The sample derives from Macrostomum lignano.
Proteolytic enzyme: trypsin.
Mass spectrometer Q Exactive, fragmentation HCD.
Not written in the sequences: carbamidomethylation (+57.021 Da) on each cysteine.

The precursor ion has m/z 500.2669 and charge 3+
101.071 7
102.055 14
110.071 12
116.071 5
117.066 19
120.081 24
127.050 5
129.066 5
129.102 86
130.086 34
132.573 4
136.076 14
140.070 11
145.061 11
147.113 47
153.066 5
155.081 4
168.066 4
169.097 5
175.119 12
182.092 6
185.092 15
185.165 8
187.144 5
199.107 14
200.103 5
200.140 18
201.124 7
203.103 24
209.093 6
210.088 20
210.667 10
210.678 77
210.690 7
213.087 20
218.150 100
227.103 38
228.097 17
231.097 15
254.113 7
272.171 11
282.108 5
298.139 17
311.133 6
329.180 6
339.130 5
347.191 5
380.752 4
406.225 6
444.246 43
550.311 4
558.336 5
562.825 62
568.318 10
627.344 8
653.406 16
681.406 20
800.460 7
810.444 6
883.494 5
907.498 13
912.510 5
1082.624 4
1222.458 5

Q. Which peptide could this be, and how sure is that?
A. GSTEPVRGASIPEAK
Assignment confidence: 0.99

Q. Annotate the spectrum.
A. [(102.06, "Imm-E"), (117.07, "a2"), (127.05, "b2-18"), (129.10, "y1-18"), (130.09, "y1-17"), (145.06, "b2"), (147.11, "y1"), (200.14, "y2-18"), (201.12, "y2-17"), (218.15, "y2"), (228.10, "b3-18"), (298.14, "internal-PEA"), (329.18, "y3-18"), (347.19, "y3"), (444.25, "y4"), (562.83, "y11(2+)"), (568.32, "internal-PVRGAS"), (627.34, "y12(2+)")]

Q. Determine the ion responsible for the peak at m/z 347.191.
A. You are looking at y3 at m/z 347.191, which corresponds to the last 3 residues (EAK), charge 1+.

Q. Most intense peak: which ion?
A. m/z: 218.150 | Ion: y2 | Description: the last 2 residues (AK), charge 1+

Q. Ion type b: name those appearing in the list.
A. b2.

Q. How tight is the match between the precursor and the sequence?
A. With a calculated m/z of 500.2669, the error comes to +0.1 ppm.